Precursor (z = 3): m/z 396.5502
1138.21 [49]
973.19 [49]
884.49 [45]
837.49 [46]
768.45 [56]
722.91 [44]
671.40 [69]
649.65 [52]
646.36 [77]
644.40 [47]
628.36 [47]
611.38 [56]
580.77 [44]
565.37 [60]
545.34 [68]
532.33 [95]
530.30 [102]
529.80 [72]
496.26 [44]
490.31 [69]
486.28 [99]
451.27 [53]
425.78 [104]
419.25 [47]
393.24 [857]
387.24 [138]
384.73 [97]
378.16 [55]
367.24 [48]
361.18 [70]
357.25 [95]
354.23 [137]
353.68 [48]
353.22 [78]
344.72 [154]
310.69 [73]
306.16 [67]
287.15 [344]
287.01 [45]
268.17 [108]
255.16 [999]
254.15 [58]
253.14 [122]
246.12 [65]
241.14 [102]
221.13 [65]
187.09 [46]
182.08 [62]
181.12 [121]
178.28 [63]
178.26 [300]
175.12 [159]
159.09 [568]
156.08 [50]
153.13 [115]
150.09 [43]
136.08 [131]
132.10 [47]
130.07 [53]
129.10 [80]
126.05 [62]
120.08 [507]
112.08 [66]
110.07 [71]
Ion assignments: y1 = 175.12, y2 = 306.16, y3 = 419.25, y4 = 532.33, y5(2+) = 344.72, y6(2+) = 393.24, y7(2+) = 486.28, y8(2+) = 529.80, y5-NH3 = 671.40, y6-NH3 = 768.45, y6-NH3(2+) = 384.73, imm. W = 159.09
Peptide: ESWPRIIMR [secure, 99%]
Elemental formula: C53H86N16O13S
Calculated monoisotopic mass: 1186.6281 Da
Mass error: +0.6 ppm
Bonds covered: 8 of 8
Species: Homo sapiens
Observed mass: 1186.629 Da
Order not fixed by the main ion series: none

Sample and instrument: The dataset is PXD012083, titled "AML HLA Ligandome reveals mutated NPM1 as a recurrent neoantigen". Species: Homo sapiens. No protease digestion was performed before the peptides were measured. Fragmentation by HCD.